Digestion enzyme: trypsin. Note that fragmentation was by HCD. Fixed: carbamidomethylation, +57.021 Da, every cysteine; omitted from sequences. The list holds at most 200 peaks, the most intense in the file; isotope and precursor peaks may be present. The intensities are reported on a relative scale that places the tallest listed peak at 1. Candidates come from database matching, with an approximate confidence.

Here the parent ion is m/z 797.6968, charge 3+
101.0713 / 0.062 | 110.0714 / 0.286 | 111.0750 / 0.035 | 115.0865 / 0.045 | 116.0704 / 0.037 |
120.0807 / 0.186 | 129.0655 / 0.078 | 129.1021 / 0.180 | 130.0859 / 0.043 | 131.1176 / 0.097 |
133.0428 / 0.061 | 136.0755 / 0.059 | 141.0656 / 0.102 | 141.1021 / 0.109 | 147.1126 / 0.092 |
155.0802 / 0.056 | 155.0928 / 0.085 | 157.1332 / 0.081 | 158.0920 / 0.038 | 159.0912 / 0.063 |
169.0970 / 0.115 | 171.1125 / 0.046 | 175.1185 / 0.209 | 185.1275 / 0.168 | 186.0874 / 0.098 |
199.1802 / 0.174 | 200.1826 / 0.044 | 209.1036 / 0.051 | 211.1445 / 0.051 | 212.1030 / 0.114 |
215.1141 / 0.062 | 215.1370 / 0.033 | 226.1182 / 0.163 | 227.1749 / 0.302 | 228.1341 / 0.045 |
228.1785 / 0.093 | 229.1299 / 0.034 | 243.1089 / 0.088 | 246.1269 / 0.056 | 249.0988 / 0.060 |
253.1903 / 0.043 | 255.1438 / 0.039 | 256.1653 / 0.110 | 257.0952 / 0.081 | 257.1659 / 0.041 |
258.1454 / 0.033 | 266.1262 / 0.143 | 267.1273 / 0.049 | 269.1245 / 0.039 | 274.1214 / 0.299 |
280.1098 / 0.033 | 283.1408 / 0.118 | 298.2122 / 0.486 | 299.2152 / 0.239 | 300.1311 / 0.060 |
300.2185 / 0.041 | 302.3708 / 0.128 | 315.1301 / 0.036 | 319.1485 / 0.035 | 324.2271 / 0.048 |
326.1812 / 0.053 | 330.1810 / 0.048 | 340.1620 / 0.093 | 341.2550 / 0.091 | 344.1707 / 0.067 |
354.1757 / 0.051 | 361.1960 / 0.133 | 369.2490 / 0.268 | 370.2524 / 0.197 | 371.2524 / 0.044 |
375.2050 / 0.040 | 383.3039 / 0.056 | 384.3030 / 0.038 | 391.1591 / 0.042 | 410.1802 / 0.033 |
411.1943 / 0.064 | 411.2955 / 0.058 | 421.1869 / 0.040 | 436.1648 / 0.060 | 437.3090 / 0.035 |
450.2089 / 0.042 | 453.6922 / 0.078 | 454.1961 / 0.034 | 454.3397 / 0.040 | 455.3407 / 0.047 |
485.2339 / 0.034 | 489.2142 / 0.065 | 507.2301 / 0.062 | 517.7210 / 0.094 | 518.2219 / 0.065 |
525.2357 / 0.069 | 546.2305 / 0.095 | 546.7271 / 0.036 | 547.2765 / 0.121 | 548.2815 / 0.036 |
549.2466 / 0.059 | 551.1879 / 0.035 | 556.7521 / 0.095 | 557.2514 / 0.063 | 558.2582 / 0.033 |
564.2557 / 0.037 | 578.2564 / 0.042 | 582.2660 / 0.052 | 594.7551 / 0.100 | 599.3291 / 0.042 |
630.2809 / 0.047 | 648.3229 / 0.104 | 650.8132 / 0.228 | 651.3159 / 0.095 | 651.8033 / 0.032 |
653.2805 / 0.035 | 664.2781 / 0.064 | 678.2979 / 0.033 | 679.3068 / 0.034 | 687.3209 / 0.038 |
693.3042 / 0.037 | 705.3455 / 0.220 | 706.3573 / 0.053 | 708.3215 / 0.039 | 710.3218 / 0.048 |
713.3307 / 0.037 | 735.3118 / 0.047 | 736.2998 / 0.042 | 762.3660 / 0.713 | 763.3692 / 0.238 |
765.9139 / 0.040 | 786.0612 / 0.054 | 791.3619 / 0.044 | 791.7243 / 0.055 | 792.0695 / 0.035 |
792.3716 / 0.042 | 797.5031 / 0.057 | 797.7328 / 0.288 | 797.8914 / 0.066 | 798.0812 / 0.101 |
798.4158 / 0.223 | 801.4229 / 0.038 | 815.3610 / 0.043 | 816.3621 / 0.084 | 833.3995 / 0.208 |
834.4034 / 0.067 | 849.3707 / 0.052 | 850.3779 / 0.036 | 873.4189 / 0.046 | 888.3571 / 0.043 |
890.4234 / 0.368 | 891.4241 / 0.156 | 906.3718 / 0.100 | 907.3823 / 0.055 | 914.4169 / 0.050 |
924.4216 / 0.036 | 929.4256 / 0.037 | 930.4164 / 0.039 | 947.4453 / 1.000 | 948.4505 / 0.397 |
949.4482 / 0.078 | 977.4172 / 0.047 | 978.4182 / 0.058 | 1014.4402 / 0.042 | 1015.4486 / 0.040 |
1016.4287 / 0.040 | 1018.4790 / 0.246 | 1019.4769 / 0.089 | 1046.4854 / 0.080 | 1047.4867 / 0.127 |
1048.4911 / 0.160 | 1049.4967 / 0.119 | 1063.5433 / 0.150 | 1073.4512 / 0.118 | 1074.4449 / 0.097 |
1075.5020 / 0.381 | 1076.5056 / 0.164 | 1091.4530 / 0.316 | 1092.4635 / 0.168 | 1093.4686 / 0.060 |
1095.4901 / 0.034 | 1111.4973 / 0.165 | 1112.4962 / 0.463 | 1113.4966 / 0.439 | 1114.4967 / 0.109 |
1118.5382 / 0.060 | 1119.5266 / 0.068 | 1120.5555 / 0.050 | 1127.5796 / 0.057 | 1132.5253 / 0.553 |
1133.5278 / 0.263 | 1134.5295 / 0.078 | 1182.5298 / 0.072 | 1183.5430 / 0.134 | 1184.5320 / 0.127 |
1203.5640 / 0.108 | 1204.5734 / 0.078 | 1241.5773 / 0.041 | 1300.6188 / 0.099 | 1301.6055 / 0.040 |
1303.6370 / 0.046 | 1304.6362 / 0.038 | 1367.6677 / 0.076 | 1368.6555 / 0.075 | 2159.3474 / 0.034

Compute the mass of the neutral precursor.
The calculation (m/z − 1.00728) × 3 returns 2390.069 Da.

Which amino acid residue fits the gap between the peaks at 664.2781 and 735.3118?
Observed difference: 71.0337. Matching residue: alanine (A). Residue mass: 71.0371.

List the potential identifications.
LCFQDAGGGAGGPAGGAGGAGGTWWR
Probability: 99%

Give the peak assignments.
947.4453 = y9 | 762.3660 = y6 | 1132.5253 = y12 | 948.4505 = y9 13C | 1075.5020 = y11 | 890.4234 = y8 | 1091.4530 = b12 | 274.1214 = b2 | 1133.5278 = y12 13C | 1018.4790 = y10 | 763.3692 = y6 13C | 650.8132 = y14(2+) | 705.3455 = y5 | 175.1185 = y1 | 833.3995 = y7 | 120.0807 = immonium F | 1092.4635 = b12 13C | 1076.5056 = y11 13C | 226.1182 = internal GPA | 891.4241 = y8 13C | 361.1960 = y2 | 547.2765 = y3 | 1073.4512 = b12-H2O | 283.1408 = internal AGGP | 169.0970 = internal PA | 212.1030 = internal GGP | 141.1021 = internal PA-CO | 1203.5640 = y13 | 648.3229 = y4 | 906.3718 = b9 | 1300.6188 = y14 | 186.0874 = internal AGG | 1074.4449 = b12-H2O 13C | 651.3159 = y14(2+) 13C | 1019.4769 = y10 13C | 243.1089 = internal AGGG | 1204.5734 = y13 13C | 949.4482 = y9 13C2 | 1134.5295 = y12 13C2 | 129.0655 = internal AG | 344.1707 = y2-NH3 | 834.4034 = y7 13C | 664.2781 = b5 | 411.1943 = internal PAGGAG | 159.0912 = immonium W | 101.0713 = immonium Q | 133.0428 = immonium C(cam) | 436.1648 = internal CFQ | 1093.4686 = b12 13C2 | 549.2466 = b4 | 978.4182 = b10 13C | 155.0802 = internal GP | 246.1269 = a2 | 907.3823 = b9 13C | 706.3573 = y5 13C | 354.1757 = internal PAGGA | 977.4172 = b10 | 735.3118 = b6 | 791.3619 = y19-H2O(2+) | 888.3571 = b9-H2O | 391.1591 = internal FQD | 421.1869 = b3 | 1301.6055 = y14 13C | 1016.4287 = b11-H2O | 930.4164 = y9-NH3 | 158.0920 = y1-NH3 | 929.4256 = y9-H2O | 548.2815 = y3 13C | 315.1301 = internal QDA | 551.1879 = internal CFQD

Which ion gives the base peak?
Peak at m/z 947.4453, assigned y9: the last 9 residues (GGAGGTWWR), charge 1+.

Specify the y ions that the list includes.
y1, y2, y3, y4, y5, y6, y7, y8, y9, y10, y11, y12, y13 and y14.

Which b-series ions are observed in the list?
b2, b3, b4, b5, b6, b9, b10 and b12.